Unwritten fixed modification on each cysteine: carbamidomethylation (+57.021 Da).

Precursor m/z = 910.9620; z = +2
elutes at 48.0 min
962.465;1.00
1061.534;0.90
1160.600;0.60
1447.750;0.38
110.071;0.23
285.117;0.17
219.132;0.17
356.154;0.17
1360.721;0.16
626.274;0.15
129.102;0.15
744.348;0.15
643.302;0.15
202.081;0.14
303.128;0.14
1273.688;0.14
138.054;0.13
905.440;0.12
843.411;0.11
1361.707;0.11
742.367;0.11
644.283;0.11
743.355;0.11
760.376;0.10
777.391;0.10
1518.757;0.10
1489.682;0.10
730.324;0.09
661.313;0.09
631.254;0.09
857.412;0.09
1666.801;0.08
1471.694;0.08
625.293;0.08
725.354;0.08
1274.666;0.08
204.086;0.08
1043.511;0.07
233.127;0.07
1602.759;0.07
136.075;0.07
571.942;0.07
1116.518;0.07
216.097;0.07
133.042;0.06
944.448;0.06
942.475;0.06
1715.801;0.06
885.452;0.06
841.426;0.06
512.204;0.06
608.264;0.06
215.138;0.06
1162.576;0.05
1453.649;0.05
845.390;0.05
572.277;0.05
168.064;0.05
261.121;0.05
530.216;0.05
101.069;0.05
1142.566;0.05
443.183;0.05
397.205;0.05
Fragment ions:
219.132,y2 +TV
777.391,y6
905.440,y7 +Q
962.465,y8 +G
1061.534,y9 +V
1160.600,y10 +V
1273.688,y11 +L
1360.721,y12 +S
1447.750,y13 +S
202.081,b2 +SN
303.128,b3 +T
661.313,b7
760.376,b8 +V
1489.682,b14
1602.759,b15 +I
944.448,y8-H2O
1043.511,y9-H2O
285.117,b3-H2O
356.154,b4-H2O
443.183,b5-H2O
530.216,b6-H2O
643.302,b7-H2O
644.283,b7-NH3
742.367,b8-H2O
743.355,b8-NH3
841.426,b9-H2O
1471.694,b14-H2O
843.411,b16-H2O++
215.138,internal IT
216.097,internal NT
101.069,imm Q
133.042,imm C(cam)
Candidate sequences:
- SNTASSLVVGQRCEITV: 99%
Calculated monoisotopic mass: 1819.9098 Da | Backbone bonds with an ion: 12 of 16 | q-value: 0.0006 | Taxon: Mus musculus | Observed mass: 1819.909 Da

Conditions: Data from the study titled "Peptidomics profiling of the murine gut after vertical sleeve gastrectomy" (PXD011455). The biological material was derived from Mus musculus. Conditions of this sample: extract: 80% acetonitrile supernatant, HLB solid phase extraction, reduced and alkylated peptides. There was no protease digestion in this experiment. Instrument | Q Exactive.